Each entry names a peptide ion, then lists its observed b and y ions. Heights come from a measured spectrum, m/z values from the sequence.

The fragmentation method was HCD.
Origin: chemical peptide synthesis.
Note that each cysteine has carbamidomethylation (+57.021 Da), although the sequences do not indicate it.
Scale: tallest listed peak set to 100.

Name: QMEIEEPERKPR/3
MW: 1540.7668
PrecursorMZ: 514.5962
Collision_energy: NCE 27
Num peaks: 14
175.119 2 y1
260.106 4 b2
272.172 1 y2
278.688 3 y4^2+
389.149 1 b3
391.735 25 y6^2+
400.267 1 y3
456.257 29 y7^2+
502.233 2 b4
520.778 100 y8^2+
556.368 1 y4
577.320 60 y9^2+
641.841 86 y10^2+
707.361 14 y11^2+

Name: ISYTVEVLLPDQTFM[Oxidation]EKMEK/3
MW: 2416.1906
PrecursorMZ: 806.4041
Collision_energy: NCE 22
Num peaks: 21
147.113 1 y1
201.123 15 b2
364.187 4 b3
465.234 13 b4
479.722 1 y7^2+
564.303 11 b5
594.275 2 y9^2+
693.345 5 b6
700.315 44 y11^2+
756.857 51 y12^2+
792.414 9 b7
813.399 55 y13^2+
862.934 36 y14^2+
905.498 8 b8
927.455 100 y15^2+
976.989 38 y16^2+
1018.582 4 b9
1027.513 35 y17^2+
1109.045 28 y18^2+
1152.561 16 y19^2+
1399.623 7 y11

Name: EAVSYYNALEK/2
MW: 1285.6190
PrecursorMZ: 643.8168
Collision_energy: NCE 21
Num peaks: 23
147.113 8 y1
201.087 59 b2
276.155 11 y2
300.155 35 b3
387.187 9 b4
389.239 7 y3
450.727 5 y7^2+
460.277 7 y4
494.243 23 y8^2+
543.777 33 y9^2+
550.251 4 b5
574.320 26 y5
579.295 2 y10^2+
713.314 2 b6
737.383 90 y6
827.357 1 b7
898.394 1 b8
900.446 45 y7
987.478 100 y8
1011.478 1 b9
1086.547 21 y9
1140.521 1 b10
1157.584 1 y10

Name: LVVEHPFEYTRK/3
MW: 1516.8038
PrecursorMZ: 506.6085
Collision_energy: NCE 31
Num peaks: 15
147.113 16 y1
213.160 25 b2
284.166 3 y4^2+
303.214 2 y2
404.262 2 y3
422.222 2 y6^2+
470.748 16 y7^2+
539.277 34 y8^2+
567.325 5 y4
603.799 12 y9^2+
653.333 100 y10^2+
696.367 6 y5
702.867 41 y11^2+
843.436 7 y6
940.489 51 y7